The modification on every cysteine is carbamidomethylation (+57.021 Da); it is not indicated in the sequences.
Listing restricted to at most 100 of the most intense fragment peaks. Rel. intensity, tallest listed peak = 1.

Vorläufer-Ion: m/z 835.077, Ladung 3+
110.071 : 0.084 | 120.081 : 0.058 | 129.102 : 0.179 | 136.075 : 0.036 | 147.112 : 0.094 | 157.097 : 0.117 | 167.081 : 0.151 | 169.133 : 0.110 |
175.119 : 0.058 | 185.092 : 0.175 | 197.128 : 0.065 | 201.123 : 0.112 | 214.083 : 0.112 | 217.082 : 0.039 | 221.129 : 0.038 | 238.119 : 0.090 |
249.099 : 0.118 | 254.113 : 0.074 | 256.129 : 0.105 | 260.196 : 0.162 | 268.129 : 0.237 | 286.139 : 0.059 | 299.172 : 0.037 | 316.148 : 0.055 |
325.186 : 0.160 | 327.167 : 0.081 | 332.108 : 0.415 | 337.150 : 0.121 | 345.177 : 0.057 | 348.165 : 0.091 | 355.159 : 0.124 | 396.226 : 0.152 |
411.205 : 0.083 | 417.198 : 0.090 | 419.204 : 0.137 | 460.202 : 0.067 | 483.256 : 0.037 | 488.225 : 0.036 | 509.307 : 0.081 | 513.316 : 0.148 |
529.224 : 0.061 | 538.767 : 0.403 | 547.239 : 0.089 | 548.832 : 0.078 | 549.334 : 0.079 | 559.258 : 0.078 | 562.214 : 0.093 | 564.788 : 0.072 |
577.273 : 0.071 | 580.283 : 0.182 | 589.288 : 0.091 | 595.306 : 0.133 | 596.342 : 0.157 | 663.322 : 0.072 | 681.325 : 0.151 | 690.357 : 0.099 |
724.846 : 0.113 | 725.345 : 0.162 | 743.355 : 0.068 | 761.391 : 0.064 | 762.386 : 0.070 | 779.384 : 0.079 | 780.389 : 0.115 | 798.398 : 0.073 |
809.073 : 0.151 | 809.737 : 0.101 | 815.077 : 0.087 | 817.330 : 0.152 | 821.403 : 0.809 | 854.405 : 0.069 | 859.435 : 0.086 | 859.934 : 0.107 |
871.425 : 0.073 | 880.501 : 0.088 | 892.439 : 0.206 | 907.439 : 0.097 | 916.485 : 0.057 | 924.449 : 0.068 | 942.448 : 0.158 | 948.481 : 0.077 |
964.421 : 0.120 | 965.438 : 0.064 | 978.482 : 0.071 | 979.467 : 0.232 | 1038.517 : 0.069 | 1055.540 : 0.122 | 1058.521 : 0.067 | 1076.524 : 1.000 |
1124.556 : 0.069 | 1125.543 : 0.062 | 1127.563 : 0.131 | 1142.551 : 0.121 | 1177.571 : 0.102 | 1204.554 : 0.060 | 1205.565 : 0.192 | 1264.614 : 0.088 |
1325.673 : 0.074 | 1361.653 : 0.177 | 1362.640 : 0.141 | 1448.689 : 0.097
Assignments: 147.112 y1 +K, 260.196 y2 +L, 595.306 y5 +GYD, 821.403 y7 +PE, 411.205 y7^2, 892.439 y8 +A, 979.467 y9 +S, 1076.524 y10 +P, 538.767 y10^2, 1177.571 y11 +T, 589.288 y11^2, 1264.614 y12 +S, 1361.653 y13 +P, 681.325 y13^2, 1448.689 y14 +S, 724.846 y14^2, 345.177 b4, 460.202 b5 +D, 547.239 b6 +S, 743.355 b8 +PV, 871.425 b9 +Q, 942.448 b10 +A, 1055.540 b11 +I, 1142.551 b12 +S, 129.102 y1-18, 1058.521 y10-18, 580.283 y11-18^2, 1127.563 y22-18^2, 214.083 b3-18, 327.167 b4-18, 529.224 b6-18, 725.345 b8-18, 924.449 b10-18, 1038.517 b11-17, 1124.556 b12-18, 1125.543 b12-17, 157.097 int(SP-28), 167.081 int(SP-18), 169.133 int(PV-28), 185.092 int(SP), 197.128 int(PV), 201.123 int(SL), 238.119 int(PSA-18), 256.129 int(PSA), 268.129 int(PST-18), 286.139 int(PST), 299.172 int(VQA), 316.148 int(SLD), 325.186 int(PVQ), 355.159 int(APEG), 396.226 int(PVQA), 509.307 int(PVQAI), 562.214 int(PEGYD), 596.342 int(PVQAIS), 136.075 immonium Y
Peptide call: GSSLDSPVQAISPSTPSAPEGYDLK
Estimated confidence: confident, 99%
Formula: C108H171N27O41
Cleavages seen: 17 of 24
Source protein: F-box only protein 42 (FBXO42, Q6P3S6)
Organism: Homo sapiens
Neutral mass: 2502.209 Da

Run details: The sample analysed here came from Homo sapiens. The technique used to fragment the peptides was HCD.